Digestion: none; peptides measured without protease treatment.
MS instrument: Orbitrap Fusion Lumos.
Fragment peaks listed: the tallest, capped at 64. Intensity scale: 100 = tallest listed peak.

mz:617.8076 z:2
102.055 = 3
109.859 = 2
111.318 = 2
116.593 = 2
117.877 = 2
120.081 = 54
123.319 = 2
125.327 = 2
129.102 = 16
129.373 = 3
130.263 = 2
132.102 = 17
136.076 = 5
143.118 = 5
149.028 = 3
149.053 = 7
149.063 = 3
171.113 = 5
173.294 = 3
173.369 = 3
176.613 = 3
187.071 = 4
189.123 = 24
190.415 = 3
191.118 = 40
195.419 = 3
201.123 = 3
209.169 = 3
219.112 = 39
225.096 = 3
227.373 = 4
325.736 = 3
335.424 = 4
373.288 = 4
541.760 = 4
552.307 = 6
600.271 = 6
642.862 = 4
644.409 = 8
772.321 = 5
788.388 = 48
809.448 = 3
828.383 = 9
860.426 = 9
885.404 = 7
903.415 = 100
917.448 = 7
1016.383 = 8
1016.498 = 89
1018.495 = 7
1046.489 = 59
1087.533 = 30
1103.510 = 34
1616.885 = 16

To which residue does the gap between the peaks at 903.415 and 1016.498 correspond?
Observed difference: 113.083. Matching residue: leucine or isoleucine (L/I). Residue mass: 113.084.

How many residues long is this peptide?
Residues: 12.

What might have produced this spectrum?
FAIDARDAGEGL
Estimated probability: 0.99
Alternatives: none in contention

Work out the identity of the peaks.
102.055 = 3 immonium E
109.859 = 2 ?
111.318 = 2 ?
116.593 = 2 ?
117.877 = 2 ?
120.081 = 54 immonium F
123.319 = 2 ?
125.327 = 2 ?
129.102 = 16 ?
129.373 = 3 ?
130.263 = 2 ?
132.102 = 17 y1
136.076 = 5 ?
143.118 = 5 ?
149.028 = 3 ?
149.053 = 7 ?
149.063 = 3 ?
171.113 = 5 y2-H2O
173.294 = 3 ?
173.369 = 3 ?
176.613 = 3 ?
187.071 = 4 internal-DA
189.123 = 24 y2
190.415 = 3 ?
191.118 = 40 a2
195.419 = 3 ?
201.123 = 3 ?
209.169 = 3 ?
219.112 = 39 b2
225.096 = 3 ?
227.373 = 4 ?
325.736 = 3 ?
335.424 = 4 ?
373.288 = 4 ?
541.760 = 4 ?
552.307 = 6 ?
600.271 = 6 ?
642.862 = 4 ?
644.409 = 8 ?
772.321 = 5 ?
788.388 = 48 y8
809.448 = 3 ?
828.383 = 9 ?
860.426 = 9 b8
885.404 = 7 y9-H2O
903.415 = 100 y9
917.448 = 7 b9
1016.383 = 8 ?
1016.498 = 89 y10
1018.495 = 7 a10
1046.489 = 59 b10
1087.533 = 30 y11
1103.510 = 34 b11
1616.885 = 16 ?